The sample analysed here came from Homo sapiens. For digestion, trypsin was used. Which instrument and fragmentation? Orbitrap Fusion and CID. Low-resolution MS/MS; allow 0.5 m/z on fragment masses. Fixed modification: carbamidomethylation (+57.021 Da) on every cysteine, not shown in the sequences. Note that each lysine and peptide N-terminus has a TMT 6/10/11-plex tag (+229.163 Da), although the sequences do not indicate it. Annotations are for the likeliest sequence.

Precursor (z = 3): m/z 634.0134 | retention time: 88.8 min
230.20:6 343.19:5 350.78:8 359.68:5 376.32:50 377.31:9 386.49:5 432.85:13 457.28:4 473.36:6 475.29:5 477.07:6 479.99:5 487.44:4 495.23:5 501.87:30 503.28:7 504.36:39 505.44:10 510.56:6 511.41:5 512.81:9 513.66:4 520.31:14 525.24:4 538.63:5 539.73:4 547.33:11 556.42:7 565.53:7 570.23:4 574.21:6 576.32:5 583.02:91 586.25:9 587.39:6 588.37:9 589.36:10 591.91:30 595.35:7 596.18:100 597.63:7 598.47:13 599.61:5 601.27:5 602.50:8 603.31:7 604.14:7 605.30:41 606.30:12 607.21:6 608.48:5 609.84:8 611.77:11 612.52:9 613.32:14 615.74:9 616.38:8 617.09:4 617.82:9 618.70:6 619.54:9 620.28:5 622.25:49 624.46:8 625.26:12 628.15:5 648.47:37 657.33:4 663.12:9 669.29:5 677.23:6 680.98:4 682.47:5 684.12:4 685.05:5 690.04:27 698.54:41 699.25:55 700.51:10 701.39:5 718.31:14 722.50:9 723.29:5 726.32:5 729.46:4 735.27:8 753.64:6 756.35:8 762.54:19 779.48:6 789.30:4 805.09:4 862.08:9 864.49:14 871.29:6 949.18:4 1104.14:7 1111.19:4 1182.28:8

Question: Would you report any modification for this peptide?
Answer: None to report.

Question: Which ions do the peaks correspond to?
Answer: 376.32 [y1 +K]; 504.36 [y2 +Q]; 605.30 [y3 +T]; 718.31 [y4 +L]; 622.25 [b4]; 735.27 [b5 +I]; 864.49 [b6 +E]; 432.85 [b6++]; 512.81 [b7++ +C]; 591.91 [b9++ +SA]; 648.47 [b10++ +L]; 699.25 [b11++ +T]; 588.37 [y3-NH3]; 700.51 [y4-H2O]; 547.33 [b8-H2O++]; 690.04 [b11-H2O++]; 583.02 [b9-H2O++ or y8++]; 377.31 [y1 13C]; 505.44 [y2 13C]; 606.30 [y3 13C]

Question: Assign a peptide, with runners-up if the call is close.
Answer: AASYIECSALTQK (very high)

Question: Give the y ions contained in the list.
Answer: y1, y2, y3 and y4.

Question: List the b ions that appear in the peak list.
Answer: b4, b5, b6, b7, b9, b10 and b11.